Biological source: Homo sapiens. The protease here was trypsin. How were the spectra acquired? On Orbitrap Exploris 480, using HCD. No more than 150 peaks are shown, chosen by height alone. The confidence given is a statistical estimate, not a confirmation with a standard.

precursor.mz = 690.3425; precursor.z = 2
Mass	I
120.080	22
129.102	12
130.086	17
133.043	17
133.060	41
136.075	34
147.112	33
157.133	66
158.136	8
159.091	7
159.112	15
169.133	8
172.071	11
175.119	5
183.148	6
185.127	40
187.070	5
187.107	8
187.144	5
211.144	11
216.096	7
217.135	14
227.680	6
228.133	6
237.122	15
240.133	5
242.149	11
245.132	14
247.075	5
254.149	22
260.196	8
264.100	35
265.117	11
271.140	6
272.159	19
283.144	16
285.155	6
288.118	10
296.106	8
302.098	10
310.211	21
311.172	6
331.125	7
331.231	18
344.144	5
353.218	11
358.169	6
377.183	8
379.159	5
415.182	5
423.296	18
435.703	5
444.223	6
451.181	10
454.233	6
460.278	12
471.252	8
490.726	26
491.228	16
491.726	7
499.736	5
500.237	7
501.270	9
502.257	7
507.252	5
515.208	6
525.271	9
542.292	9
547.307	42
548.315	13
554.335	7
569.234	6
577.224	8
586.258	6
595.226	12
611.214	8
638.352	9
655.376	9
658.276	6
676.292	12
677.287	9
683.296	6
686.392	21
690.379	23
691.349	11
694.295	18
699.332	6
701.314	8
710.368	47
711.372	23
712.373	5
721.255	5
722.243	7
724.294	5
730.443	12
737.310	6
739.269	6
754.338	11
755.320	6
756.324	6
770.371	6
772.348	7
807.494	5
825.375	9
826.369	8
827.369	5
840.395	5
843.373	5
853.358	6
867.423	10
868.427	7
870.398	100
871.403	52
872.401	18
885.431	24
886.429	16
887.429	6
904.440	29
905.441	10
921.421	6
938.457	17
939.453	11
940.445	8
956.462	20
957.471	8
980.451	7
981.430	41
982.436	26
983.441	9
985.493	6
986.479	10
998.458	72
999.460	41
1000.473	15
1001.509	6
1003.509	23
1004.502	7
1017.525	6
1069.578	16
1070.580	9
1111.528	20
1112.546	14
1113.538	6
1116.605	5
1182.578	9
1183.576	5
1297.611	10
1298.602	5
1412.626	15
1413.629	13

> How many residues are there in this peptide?
Its length is 12 residues.

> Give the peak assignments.
y(1) at 133.060, Imm-Y at 136.075, a(2) at 237.122, y(2)-NH3 at 247.075, y(2) at 264.100, b(2) at 265.117, y(3) at 377.183, b(3) at 379.159, b(5)-H2O at 577.224, b(5) at 595.226, b(6)-H2O at 676.292, b(6)-NH3 at 677.287, y(6) at 686.392, b(6) at 694.295, b(8) at 904.440, b(8) M+1 at 905.441, b(9)-H2O at 985.493, b(9)-NH3 at 986.479, y(9) at 1001.509, b(9) at 1003.509, b(10) at 1116.605

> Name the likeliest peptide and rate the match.
TYNTDVPLVLMN
Probability correct: 99%

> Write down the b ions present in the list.
b2, b3, b5, b6, b8, b9 and b10.

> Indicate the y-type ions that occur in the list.
y1, y2, y3, y6 and y9.

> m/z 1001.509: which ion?
m/z 1001.509 is identified as y(9), representing the last 9 residues (TDVPLVLMN), charge 1+.

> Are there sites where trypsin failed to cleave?
No.